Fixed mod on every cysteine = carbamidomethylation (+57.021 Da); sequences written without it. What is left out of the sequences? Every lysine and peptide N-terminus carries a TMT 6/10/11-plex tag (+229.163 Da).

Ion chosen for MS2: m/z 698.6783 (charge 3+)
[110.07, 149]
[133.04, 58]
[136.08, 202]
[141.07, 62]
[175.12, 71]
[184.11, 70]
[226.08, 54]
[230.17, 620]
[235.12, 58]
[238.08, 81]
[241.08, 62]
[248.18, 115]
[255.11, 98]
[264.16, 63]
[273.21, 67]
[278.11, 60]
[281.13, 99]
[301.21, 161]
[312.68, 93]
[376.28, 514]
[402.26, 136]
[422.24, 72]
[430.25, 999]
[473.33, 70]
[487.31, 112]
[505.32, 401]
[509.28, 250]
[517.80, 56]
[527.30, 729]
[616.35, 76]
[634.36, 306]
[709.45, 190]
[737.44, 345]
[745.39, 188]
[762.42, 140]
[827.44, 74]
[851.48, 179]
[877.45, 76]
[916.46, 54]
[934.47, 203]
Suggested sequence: AEPPLNAS(ph)AGDQEEK - secure
Mods: phosphorylation on S8; Elemental formula: C80[13C]8H143N20[15N]2O34P; Precursor mass error: +2.2 ppm; Measured neutral mass: 2093.013 Da; Residues whose order the peaks leave open: P4-L5, A7-A9
Fragment assignments:
376.28 → y1
505.32 → y2
634.36 → y3
762.42 → y4
877.45 → y5
934.47 → y6
301.21 → b1
430.25 → b2
527.30 → b3
737.44 → b5
851.48 → b6
487.31 → y2-H2O
616.35 → y3-H2O
745.39 → y4-NH3
916.46 → y6-H2O
273.21 → a1
402.26 → a2
709.45 → a5
422.24 → PPLN internal
230.17 → tag ion

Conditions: The origin of the sample is Mus musculus. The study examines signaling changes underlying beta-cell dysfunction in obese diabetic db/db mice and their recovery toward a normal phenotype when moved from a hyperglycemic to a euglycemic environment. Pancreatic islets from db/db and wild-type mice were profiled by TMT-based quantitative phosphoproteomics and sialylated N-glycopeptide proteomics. Sample details: strain: C57BL/6J; material: pancreatic islets.